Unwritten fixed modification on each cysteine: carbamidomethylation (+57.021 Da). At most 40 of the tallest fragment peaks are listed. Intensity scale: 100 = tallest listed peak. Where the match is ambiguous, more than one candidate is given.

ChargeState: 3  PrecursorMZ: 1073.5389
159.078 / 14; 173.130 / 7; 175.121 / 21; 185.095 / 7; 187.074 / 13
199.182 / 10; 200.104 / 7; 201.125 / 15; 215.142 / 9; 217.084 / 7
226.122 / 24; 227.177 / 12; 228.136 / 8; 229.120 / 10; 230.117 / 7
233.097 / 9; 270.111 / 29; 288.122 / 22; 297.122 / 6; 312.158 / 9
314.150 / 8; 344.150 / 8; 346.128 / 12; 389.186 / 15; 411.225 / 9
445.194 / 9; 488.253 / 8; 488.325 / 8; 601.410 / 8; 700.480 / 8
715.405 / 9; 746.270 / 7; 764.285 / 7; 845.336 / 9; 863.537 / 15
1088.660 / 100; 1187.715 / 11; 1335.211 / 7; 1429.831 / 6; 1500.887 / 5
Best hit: unassigned

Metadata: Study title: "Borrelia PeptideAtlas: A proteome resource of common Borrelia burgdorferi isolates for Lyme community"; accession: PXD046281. The sample material stems from Borreliella burgdorferi. Experimental condition: strain: B31; time: stationary phase; method: Q Exactive.